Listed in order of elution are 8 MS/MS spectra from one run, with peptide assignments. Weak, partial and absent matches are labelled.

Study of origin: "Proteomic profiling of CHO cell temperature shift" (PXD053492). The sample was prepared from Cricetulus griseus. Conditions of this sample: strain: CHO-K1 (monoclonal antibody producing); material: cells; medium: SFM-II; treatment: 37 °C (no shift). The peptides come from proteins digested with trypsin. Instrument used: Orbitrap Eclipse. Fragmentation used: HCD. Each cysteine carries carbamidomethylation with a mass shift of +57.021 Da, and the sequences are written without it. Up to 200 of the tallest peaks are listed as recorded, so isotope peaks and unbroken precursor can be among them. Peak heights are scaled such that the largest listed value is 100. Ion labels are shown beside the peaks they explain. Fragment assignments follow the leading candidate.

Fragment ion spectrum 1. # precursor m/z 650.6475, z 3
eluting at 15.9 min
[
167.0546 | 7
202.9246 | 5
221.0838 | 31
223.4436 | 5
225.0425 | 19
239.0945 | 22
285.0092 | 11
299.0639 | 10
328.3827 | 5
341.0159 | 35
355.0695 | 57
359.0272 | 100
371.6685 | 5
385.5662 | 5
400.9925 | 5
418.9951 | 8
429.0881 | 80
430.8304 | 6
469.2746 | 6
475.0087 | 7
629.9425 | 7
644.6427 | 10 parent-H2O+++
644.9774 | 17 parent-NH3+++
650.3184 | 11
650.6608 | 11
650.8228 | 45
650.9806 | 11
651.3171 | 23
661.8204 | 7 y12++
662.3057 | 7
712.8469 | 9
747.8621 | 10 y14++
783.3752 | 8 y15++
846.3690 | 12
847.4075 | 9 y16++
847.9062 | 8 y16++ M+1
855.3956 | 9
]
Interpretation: QQQAATSESSQSEASVRR, possible

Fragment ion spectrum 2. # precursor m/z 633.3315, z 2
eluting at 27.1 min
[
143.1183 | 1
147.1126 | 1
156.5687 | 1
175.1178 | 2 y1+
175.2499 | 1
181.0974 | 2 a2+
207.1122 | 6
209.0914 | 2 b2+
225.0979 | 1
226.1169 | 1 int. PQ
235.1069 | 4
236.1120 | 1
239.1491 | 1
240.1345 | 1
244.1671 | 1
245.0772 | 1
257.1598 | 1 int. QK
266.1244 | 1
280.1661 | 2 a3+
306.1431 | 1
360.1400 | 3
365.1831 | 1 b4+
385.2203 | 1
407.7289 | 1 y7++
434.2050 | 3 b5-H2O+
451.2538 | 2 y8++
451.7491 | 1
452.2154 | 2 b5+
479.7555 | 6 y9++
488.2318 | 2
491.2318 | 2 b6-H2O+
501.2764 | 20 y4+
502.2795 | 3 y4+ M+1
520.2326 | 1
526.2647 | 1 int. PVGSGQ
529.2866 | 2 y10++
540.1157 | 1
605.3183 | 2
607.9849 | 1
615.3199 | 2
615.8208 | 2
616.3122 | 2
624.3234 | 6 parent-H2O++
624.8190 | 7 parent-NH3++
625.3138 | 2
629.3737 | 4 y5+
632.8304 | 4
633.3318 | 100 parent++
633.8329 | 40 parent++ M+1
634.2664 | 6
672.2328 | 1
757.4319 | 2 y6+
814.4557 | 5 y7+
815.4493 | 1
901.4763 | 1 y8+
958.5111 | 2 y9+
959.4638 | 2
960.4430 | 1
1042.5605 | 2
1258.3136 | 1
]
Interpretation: (-17.03)-QPVGSGQKPQTR, confident

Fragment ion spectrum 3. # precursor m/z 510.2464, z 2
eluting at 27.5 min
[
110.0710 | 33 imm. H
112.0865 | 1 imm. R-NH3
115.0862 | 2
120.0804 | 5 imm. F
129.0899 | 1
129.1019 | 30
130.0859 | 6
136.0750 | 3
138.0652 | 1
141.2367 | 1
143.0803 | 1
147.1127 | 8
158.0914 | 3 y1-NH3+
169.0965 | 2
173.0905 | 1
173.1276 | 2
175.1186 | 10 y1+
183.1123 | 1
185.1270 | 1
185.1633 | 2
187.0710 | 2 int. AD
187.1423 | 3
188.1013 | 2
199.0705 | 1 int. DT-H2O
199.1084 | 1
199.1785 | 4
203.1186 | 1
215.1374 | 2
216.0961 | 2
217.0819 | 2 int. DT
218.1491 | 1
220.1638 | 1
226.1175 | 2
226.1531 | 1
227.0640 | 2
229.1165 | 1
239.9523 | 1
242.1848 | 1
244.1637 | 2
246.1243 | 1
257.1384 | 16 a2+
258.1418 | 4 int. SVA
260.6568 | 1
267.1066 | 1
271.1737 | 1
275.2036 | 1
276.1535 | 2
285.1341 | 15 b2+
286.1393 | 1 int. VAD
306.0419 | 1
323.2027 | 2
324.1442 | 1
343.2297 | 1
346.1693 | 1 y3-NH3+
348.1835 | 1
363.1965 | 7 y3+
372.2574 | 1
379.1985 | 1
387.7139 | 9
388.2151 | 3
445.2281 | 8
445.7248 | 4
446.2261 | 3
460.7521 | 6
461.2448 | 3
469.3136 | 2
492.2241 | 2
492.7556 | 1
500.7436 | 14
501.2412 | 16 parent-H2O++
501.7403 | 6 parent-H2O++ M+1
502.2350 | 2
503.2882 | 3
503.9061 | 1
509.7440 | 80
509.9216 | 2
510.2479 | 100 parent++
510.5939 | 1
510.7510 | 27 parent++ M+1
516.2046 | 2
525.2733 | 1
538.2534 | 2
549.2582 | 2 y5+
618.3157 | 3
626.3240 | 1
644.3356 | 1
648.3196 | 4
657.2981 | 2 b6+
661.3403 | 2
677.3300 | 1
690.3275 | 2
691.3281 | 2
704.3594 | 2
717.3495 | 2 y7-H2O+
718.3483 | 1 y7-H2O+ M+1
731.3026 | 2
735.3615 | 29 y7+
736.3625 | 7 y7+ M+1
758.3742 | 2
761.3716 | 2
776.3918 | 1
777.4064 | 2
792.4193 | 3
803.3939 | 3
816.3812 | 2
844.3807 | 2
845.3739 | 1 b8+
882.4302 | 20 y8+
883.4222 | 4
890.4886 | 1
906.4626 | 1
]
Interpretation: HFSVADTSR, confident

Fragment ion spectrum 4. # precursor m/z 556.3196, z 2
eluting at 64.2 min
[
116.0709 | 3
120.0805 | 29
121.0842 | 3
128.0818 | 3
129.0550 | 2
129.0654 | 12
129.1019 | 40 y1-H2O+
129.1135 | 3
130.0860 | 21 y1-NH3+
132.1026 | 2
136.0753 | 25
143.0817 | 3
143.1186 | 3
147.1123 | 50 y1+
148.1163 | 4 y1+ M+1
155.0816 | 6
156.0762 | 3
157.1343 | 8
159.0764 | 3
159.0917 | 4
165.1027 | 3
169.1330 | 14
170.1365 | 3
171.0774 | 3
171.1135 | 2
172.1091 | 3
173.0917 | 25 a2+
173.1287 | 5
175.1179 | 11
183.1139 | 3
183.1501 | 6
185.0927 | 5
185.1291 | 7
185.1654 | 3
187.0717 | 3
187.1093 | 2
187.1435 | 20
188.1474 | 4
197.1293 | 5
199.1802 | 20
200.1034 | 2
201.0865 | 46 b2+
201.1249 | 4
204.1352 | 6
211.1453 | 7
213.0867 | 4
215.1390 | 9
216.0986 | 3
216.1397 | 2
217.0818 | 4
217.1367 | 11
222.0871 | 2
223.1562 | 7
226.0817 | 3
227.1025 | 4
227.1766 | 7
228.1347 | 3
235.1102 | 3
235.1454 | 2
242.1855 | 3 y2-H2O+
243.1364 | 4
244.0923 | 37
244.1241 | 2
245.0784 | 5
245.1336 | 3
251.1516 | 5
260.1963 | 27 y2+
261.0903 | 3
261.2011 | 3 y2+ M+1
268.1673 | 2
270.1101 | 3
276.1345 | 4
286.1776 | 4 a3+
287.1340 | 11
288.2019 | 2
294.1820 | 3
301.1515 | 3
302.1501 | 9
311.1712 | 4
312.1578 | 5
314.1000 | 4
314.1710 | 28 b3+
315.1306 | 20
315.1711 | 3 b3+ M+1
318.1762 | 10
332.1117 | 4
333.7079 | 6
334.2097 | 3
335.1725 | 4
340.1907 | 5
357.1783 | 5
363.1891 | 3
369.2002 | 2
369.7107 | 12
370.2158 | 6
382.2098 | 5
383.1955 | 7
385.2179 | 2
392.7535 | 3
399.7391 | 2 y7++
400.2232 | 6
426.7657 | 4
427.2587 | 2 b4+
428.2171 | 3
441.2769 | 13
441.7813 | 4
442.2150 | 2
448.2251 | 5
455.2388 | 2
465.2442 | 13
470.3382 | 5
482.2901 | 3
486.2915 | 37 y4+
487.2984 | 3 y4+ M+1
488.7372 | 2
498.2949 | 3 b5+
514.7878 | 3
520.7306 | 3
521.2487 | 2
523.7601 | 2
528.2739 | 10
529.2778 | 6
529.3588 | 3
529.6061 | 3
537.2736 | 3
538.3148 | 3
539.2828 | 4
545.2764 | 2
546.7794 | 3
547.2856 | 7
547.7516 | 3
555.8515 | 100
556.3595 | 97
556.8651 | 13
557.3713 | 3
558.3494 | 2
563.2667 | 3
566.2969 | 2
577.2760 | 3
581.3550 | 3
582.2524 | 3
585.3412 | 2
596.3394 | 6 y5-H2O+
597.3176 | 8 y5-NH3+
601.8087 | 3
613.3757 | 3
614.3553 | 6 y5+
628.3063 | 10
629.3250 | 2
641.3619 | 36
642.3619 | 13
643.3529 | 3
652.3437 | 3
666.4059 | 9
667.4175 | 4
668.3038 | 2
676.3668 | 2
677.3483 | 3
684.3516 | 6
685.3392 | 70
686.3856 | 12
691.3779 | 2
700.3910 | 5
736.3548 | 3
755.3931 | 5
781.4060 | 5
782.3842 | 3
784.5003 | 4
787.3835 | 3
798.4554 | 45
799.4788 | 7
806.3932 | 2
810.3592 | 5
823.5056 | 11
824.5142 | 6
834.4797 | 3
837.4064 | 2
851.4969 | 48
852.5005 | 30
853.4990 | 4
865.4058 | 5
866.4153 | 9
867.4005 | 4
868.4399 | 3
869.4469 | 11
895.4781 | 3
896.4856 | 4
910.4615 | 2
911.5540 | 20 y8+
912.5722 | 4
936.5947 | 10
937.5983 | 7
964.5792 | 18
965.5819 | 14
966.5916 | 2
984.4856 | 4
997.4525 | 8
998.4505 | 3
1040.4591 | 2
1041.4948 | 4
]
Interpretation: AELIAQPELK, confident

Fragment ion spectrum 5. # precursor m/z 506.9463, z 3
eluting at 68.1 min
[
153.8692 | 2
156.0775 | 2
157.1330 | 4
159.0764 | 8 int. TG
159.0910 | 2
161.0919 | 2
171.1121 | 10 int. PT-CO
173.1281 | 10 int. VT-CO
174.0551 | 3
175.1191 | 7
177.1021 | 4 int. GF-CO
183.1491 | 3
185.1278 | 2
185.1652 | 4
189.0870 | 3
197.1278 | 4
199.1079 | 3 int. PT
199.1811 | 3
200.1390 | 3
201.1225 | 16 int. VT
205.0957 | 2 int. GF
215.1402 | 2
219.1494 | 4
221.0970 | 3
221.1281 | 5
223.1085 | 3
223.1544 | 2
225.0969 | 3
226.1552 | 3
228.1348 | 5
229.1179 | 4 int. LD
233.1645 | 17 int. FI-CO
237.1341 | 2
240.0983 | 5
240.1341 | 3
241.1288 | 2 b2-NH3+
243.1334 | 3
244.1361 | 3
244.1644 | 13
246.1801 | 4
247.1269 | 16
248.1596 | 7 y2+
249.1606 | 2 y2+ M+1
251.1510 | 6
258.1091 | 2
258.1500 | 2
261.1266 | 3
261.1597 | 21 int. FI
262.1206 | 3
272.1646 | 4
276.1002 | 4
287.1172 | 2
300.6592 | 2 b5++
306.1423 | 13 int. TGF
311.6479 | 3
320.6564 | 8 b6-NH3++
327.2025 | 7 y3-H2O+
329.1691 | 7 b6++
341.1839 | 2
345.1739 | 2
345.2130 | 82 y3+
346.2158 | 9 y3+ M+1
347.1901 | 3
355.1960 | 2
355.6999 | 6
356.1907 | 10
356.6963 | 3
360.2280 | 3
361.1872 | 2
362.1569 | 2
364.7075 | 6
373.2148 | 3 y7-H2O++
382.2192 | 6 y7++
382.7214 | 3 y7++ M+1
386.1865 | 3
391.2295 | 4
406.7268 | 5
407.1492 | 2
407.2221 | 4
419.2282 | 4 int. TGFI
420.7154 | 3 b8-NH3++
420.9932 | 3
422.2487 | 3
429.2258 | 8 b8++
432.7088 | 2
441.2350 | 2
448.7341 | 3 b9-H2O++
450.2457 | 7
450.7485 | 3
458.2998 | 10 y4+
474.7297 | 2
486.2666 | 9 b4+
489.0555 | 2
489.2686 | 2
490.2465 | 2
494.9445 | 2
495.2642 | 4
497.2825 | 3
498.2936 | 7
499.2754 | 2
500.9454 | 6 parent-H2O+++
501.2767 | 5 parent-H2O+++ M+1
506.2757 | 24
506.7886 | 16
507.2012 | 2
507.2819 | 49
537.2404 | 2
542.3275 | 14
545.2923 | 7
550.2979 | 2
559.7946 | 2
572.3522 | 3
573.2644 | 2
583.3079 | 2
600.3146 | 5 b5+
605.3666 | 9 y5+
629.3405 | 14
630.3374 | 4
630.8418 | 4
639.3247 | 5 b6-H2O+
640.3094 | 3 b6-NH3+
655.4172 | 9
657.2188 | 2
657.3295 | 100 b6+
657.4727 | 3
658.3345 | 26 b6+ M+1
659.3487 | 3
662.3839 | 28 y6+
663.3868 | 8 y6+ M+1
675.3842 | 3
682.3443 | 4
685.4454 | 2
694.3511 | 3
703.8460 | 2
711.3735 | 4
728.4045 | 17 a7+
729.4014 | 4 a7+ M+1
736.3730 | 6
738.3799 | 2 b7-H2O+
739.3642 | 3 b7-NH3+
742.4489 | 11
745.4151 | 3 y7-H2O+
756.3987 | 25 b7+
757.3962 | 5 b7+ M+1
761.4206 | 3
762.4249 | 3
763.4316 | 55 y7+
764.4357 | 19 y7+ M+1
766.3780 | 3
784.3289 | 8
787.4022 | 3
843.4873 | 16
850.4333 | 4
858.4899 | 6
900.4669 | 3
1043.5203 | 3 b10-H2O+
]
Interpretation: TRLDNGVTGFIPTK, confident

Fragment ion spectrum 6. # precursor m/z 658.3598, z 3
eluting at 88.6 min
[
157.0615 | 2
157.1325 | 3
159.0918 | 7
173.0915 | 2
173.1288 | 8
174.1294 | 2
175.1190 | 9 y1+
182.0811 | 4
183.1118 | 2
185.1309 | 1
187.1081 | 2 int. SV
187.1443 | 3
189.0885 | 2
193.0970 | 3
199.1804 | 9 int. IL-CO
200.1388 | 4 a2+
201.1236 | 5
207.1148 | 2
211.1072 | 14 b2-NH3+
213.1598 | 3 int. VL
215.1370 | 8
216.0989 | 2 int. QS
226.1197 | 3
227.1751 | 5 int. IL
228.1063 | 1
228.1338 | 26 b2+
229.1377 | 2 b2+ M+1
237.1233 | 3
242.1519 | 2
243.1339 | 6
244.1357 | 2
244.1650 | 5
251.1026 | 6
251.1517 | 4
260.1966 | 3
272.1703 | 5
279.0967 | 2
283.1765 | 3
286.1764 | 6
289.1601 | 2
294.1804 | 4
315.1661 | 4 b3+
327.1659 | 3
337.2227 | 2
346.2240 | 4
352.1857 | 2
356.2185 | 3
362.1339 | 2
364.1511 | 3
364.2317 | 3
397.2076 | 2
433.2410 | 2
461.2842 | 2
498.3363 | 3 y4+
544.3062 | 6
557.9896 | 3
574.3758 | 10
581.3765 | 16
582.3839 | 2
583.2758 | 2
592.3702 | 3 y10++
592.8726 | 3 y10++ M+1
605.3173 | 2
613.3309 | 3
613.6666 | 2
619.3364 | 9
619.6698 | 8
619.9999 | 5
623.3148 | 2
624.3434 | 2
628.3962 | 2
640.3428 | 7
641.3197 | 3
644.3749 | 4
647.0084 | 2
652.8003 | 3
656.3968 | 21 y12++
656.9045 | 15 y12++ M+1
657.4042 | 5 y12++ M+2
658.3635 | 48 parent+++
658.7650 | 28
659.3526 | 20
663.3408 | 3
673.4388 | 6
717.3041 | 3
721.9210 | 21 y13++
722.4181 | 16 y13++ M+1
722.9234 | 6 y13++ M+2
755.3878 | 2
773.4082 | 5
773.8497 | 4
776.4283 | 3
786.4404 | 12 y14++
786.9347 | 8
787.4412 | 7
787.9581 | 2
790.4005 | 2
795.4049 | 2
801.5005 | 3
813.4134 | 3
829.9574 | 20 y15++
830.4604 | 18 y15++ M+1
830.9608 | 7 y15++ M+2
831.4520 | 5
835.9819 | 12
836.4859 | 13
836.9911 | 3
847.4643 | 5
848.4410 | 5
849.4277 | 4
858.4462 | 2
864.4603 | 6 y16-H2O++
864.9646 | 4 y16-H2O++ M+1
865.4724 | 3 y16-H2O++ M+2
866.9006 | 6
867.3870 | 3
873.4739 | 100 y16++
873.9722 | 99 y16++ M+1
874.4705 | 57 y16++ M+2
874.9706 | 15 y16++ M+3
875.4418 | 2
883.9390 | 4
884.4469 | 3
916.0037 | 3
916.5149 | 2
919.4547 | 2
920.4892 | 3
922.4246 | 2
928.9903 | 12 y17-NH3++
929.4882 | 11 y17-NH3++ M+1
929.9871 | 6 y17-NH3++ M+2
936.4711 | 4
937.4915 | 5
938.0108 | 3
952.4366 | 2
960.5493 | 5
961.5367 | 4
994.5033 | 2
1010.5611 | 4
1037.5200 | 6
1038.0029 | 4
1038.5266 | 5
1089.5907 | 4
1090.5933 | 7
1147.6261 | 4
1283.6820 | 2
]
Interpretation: VQSSEMGASVLVMRPILR, confident

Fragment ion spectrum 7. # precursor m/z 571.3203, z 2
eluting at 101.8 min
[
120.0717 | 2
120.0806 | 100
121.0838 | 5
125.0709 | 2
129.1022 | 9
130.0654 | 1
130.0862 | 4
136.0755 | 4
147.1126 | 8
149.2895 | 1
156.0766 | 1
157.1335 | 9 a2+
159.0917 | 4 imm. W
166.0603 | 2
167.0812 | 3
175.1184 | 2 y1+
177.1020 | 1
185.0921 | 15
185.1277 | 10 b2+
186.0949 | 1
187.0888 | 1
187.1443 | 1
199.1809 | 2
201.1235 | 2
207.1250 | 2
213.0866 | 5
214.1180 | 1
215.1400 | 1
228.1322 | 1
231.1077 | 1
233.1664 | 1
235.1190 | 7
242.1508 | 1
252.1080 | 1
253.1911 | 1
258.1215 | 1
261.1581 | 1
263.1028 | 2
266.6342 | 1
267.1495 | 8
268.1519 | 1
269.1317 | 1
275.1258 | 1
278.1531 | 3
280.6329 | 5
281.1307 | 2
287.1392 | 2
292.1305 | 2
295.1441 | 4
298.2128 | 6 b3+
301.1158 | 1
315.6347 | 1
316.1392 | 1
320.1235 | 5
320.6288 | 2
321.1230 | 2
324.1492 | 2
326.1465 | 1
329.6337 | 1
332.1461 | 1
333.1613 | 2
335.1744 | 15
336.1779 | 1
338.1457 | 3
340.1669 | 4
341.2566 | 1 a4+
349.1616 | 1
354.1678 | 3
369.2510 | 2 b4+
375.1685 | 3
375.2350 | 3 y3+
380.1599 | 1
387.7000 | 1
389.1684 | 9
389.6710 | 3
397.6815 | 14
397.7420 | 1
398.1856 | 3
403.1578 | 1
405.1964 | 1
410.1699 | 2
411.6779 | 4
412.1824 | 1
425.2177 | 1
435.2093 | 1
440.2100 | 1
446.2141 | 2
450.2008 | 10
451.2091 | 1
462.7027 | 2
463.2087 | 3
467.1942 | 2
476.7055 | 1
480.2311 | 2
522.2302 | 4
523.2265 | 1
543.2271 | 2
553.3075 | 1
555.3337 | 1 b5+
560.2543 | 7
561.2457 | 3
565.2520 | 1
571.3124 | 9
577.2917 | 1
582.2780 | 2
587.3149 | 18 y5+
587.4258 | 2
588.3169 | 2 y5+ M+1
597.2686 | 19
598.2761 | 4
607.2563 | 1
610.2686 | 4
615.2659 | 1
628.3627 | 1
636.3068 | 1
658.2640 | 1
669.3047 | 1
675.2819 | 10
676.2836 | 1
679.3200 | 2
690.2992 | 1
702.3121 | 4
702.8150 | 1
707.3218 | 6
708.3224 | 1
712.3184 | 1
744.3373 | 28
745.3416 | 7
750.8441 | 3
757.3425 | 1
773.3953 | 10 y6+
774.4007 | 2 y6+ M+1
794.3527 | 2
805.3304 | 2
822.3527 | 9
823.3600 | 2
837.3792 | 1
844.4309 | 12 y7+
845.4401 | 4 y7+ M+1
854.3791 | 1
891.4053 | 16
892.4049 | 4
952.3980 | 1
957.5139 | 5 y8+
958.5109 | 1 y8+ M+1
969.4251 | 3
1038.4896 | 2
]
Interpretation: ALLAWPDLSR, confident
Likely interfering peptide: DPPHNNFFFFDGMK, 3+, precursor 571.59. Ions: y1+ 147.1126, b2+ 213.0866, y2+ 278.1531, y3+ 335.1744, y4+ 450.2008, b5+ 561.2457, y5+ 597.2686, b6+ 675.2819, y6+ 744.3373, b7+ 822.3527, y7+ 891.4053, b8+ 969.4251

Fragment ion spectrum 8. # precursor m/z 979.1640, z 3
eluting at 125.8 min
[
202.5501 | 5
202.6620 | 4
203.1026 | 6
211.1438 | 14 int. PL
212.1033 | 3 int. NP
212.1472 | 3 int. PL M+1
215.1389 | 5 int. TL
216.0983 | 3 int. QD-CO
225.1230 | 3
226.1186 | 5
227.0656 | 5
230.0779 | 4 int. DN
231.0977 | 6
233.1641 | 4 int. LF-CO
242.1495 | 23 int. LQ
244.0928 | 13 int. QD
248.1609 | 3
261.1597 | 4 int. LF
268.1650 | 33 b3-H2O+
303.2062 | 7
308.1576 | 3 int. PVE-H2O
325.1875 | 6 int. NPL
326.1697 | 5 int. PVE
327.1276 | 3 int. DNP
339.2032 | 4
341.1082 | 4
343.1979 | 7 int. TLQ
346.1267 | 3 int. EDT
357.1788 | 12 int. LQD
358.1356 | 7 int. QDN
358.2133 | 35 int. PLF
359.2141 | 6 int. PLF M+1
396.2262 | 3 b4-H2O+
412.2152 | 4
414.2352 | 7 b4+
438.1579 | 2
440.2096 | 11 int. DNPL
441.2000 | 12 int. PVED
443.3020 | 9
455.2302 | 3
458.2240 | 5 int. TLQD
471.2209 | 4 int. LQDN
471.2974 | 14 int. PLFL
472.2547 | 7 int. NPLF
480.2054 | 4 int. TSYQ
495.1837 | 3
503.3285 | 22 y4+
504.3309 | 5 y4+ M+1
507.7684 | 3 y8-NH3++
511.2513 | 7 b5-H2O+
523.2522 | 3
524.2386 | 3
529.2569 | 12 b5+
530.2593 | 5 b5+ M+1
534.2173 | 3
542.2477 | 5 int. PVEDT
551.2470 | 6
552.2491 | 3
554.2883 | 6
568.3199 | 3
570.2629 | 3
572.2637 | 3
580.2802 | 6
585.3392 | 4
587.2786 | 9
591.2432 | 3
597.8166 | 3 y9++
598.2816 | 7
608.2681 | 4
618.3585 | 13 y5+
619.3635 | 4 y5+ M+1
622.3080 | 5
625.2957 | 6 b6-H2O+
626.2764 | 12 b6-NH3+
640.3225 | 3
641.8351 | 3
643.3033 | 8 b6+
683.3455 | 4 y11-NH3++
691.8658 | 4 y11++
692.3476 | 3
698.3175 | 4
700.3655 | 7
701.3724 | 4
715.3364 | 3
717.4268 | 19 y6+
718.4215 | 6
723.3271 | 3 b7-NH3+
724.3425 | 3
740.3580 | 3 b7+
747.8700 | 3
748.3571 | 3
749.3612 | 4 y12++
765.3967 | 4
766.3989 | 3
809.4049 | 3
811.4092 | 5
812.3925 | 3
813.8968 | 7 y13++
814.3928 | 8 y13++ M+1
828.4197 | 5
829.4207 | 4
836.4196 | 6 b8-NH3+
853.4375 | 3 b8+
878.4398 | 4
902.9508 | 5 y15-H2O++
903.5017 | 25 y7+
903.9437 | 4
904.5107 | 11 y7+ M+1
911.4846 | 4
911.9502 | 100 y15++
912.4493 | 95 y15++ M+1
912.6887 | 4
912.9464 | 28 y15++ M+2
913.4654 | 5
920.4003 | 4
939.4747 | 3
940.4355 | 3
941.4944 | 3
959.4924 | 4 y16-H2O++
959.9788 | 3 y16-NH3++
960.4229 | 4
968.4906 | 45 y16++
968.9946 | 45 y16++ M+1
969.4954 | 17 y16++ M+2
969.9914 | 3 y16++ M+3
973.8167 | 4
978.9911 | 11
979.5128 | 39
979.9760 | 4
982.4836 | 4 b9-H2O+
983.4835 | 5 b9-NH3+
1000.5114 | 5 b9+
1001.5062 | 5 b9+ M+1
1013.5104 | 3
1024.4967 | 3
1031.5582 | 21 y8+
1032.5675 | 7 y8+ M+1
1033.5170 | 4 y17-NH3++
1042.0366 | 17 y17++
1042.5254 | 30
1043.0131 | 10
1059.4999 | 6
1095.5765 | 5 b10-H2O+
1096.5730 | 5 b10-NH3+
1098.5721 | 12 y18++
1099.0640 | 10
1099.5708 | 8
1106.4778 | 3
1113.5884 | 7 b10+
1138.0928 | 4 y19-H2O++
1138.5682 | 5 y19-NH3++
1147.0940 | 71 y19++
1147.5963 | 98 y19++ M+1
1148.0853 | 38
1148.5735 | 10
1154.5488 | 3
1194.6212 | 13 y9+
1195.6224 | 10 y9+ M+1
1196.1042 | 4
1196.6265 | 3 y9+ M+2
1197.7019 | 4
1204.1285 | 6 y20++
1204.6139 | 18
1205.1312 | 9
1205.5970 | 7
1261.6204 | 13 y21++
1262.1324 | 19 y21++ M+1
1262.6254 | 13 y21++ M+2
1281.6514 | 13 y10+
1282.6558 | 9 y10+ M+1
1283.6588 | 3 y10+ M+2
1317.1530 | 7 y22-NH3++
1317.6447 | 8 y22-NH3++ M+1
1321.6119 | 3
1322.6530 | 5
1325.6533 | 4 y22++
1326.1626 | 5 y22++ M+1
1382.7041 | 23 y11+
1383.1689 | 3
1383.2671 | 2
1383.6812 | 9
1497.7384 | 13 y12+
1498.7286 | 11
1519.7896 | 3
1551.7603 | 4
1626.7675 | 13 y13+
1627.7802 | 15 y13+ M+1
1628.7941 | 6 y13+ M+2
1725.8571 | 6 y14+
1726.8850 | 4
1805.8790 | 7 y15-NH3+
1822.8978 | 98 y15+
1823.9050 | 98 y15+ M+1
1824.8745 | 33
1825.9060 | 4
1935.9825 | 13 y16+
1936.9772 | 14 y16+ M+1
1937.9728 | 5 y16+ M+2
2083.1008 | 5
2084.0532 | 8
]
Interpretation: ATLQDNPLFLPVEDTSYQWVDSLKR, confident